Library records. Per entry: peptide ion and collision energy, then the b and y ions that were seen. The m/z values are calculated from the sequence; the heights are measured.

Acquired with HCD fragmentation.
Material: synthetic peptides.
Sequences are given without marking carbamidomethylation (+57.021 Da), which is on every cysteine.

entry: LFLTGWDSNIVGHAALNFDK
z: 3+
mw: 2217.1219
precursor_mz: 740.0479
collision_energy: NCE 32
peak_mz: [1500.744, 1385.717, 1298.685, 1184.642, 1071.558, 1053.026, 979.492, 972.490, 922.950, 915.468, 872.426, 843.915, 778.409, 750.876, 707.372, 693.362, 649.846, 636.335, 592.825, 536.283, 523.251, 486.749, 475.292, 458.238, 409.208, 374.244, 262.140, 261.160, 147.113]
abundance: [3, 4, 5, 5, 33, 2, 30, 42, 51, 12, 43, 17, 15, 22, 14, 17, 2, 10, 1, 3, 14, 4, 6, 4, 10, 10, 8, 100, 10]
annotation: ["y(14)", "y(13)", "y(12)", "y(11)", "y(10)", "y(19)++", "y(18)++", "y(9)", "y(17)++", "y(8)", "y(16)++", "y(15)++", "y(7)", "y(14)++", "y(6)", "y(13)++", "y(12)++", "y(5)", "y(11)++", "y(10)++", "y(4)", "y(9)++", "b(4)", "y(8)++", "y(3)", "b(3)", "y(2)", "b(2)", "y(1)"]

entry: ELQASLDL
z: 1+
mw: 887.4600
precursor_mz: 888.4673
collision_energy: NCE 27
peak_mz: [757.373, 646.341, 642.346, 529.262, 518.282, 442.230, 371.193, 247.129, 243.134]
abundance: [33, 21, 18, 41, 28, 59, 100, 23, 26]
annotation: ["b(7)", "y(6)", "b(6)", "b(5)", "y(5)", "b(4)", "b(3)", "y(2)", "b(2)"]

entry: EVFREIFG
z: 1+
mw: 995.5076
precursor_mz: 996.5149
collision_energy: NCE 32
peak_mz: [921.483, 867.472, 774.414, 768.404, 661.330, 621.336, 532.288, 376.187, 229.118, 223.108]
abundance: [52, 96, 25, 29, 61, 23, 100, 26, 56, 17]
annotation: ["b(7)", "y(7)", "b(6)", "y(6)", "b(5)", "y(5)", "b(4)", "b(3)", "b(2)", "y(2)"]

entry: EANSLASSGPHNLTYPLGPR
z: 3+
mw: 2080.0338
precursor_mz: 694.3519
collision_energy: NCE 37
peak_mz: [1566.802, 1495.765, 1408.733, 1321.701, 1264.680, 1167.627, 1030.568, 916.525, 883.963, 840.447, 803.441, 783.905, 748.386, 704.870, 702.393, 661.354, 632.844, 584.317, 539.330, 442.277, 402.162, 329.193, 315.130, 272.172, 201.087, 175.119]
abundance: [4, 9, 11, 12, 15, 22, 95, 67, 12, 23, 100, 83, 52, 28, 49, 19, 27, 20, 93, 8, 8, 25, 9, 11, 30, 22]
annotation: ["y(15)", "y(14)", "y(13)", "y(12)", "y(11)", "y(10)", "y(9)", "y(8)", "y(17)++", "y(16)++", "y(7)", "y(15)++", "y(14)++", "y(13)++", "y(6)", "y(12)++", "y(11)++", "y(10)++", "y(5)", "y(4)", "b(4)", "y(3)", "b(3)", "y(2)", "b(2)", "y(1)"]

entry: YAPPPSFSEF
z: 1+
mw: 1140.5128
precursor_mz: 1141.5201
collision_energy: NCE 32
peak_mz: [978.457, 907.420, 810.367, 713.314, 613.298, 526.266, 429.213, 332.160, 235.108]
abundance: [1, 100, 70, 13, 3, 5, 5, 2, 1]
annotation: ["y(9)", "y(8)", "y(7)", "y(6)", "b(6)", "b(5)", "b(4)", "b(3)", "b(2)"]